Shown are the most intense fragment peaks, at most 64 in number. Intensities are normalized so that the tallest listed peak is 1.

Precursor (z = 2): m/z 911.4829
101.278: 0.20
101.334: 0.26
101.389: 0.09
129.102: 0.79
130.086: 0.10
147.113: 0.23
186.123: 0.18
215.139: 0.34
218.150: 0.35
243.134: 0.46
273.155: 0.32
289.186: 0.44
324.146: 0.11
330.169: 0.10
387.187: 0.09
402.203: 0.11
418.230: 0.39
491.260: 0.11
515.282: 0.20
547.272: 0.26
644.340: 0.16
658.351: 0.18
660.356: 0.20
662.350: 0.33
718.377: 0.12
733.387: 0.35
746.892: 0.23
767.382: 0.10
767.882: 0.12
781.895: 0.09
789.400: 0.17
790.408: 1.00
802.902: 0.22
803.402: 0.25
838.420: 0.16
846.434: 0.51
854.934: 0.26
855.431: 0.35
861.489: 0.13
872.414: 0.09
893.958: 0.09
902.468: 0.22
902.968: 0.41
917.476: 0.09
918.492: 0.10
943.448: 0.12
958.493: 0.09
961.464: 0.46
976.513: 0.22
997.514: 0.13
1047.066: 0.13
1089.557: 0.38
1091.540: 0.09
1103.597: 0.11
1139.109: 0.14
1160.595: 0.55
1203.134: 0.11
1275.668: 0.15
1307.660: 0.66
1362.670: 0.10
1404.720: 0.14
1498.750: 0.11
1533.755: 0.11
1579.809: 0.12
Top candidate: IESGKFAKDWLEEAAK (90%)
Mods: none; Molecular formula: C83H128N20O26; Monoisotopic mass: 1820.9309 Da; Precursor mass error: +11.2 ppm; Explained intensity: 83%; Order taken from the database: none
Annotated peaks:
y(1)-H2O 129.10
y(1)-NH3 130.09
y(1) 147.11
internal GK 186.12
a(2) 215.14
y(2) 218.15
b(2) 243.13
internal SGK 273.16
y(3) 289.19
b(3) 330.17
b(4) 387.19
y(4) 418.23
b(5) 515.28
y(5) 547.27
b(6)-H2O 644.34
y(6) 660.36
b(6) 662.35
y(12) 2+ 718.38
b(7) 733.39
y(13) 2+ 746.89
b(13) 2+ 767.38
b(13) 2+ M+1 767.88
y(14)-NH3 2+ 781.90
y(14) 2+ 790.41
b(14) 2+ 802.90
b(14) 2+ M+1 803.40
b(15) 2+ 838.42
y(7) 846.43
y(15) 2+ 854.93
y(15) 2+ M+1 855.43
b(8) 861.49
precursor-H2O 2+ 902.47
precursor-NH3 2+ 902.97
y(8)-H2O 943.45
b(9)-H2O 958.49
y(8) 961.46
b(9) 976.51
y(9) 1089.56
y(10) 1160.60
b(11) 1275.67
y(11) 1307.66
b(12) 1404.72
b(13) 1533.76
y(14) 1579.81

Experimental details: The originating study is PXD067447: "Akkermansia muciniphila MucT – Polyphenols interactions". The material is from Akkermansia muciniphila ATCC BAA-835. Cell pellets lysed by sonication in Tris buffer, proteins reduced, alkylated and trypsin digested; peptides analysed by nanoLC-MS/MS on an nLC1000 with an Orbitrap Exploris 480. Conditions of this sample: strain: MucT (ATCC BAA-835); material: cells; medium: basal medium; treatment: vehicle control; time: 12 h. Protein digestion was performed with trypsin. Spectra from Orbitrap Exploris 480, fragmentation method HCD.